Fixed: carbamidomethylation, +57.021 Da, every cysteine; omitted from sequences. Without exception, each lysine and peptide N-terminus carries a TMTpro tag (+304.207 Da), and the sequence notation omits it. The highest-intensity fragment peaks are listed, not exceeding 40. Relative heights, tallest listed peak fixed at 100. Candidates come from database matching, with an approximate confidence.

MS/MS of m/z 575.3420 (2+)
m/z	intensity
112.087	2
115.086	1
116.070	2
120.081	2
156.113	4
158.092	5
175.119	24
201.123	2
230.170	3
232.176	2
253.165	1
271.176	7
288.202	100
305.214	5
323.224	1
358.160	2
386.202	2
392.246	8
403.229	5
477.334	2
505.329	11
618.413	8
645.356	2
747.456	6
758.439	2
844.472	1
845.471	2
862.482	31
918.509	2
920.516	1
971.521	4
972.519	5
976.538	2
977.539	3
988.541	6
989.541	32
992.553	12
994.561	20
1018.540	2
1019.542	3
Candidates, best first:
  SILEN[Deamidated]LR 0.95
  SLLEDIR 0.05
Different peptides fit this precursor.
Modifications: deamidation on N5
Elemental formula: C44[13C]7H89N11[15N]2O16
Theoretical neutral mass: 1148.6726 Da
Precursor mass error: -2.7 ppm
Intensity explained: 67%
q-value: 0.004
Protein match: Fibrinogen beta chain (FGB, P02675)
Residues: 200-206
Neutral mass: 1148.669 Da
Stretches of unproven order: none
Ion assignments, taking the likeliest candidate: 112.087 imm R-NH3, 158.092 y1-NH3, 175.119 y1, 271.176 y2-NH3, 288.202 y2, 305.214 intact tag, 358.160 LEN[Deamidated] internal, 386.202 y3-NH3, 392.246 b1, 403.229 y3, 477.334 a2, 505.329 b2, 618.413 b3, 645.356 y5, 747.456 b4, 758.439 y6, 844.472 b5-H2O, 862.482 b5

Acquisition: Species: Homo sapiens. Digestion enzyme: trypsin. Mass spectrometer: Orbitrap Exploris 480. Fragmentation method: HCD.